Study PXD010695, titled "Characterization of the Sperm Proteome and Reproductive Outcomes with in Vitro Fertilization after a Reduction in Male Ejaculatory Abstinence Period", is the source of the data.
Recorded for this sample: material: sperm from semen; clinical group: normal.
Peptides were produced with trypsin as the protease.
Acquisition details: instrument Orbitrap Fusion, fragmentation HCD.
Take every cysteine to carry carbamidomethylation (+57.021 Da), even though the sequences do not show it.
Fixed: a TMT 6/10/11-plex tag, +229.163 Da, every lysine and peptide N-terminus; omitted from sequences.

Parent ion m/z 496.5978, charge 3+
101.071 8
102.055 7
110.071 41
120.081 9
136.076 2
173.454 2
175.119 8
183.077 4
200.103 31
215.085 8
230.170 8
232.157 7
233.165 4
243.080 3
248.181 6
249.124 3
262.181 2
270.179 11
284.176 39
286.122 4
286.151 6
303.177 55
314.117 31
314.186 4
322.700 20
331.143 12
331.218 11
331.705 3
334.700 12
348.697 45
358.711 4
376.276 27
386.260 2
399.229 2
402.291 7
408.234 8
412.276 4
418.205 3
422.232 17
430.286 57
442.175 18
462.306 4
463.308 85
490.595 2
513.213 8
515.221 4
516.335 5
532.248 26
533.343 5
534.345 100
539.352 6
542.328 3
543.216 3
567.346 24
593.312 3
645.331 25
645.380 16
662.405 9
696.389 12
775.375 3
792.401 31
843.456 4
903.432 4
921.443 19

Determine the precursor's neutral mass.
1486.772 Da, the result of (m/z minus 1.00728) times 3.

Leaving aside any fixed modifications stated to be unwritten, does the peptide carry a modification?
No.

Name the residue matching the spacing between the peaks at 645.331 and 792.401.
The spacing of 147.070 matches phenylalanine (F), whose residue mass is 147.068.

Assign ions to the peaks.
y1 175.119 | y2 303.177 | y3 418.205 | y4 532.248 | y5 645.331 | y6 792.401 | y7 921.443 | b1 331.218 | b2 430.286 | b3 567.346 | b3^2 284.176 | b4 696.389 | b4^2 348.697 | b5 843.456 | b5^2 422.232 | b8^2 593.312 | y2-NH3 286.151 | y4-NH3 515.221 | y6-NH3 775.375 | y7-H2O 903.432 | b2-H2O 412.276 | a2 402.291 | a3 539.352 | p-H2O^3 490.595 | imm. Q 101.071 | imm. E 102.055 | imm. H 110.071 | imm. F 120.081 | tag ion 230.170

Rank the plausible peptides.
TVHEFINDQR - 99%

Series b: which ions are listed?
b1, b2, b3, b4, b5 and b8.

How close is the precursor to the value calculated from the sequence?
Calculated m/z: 496.5983; error: -1.0 ppm.

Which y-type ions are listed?
y1, y2, y3, y4, y5, y6 and y7.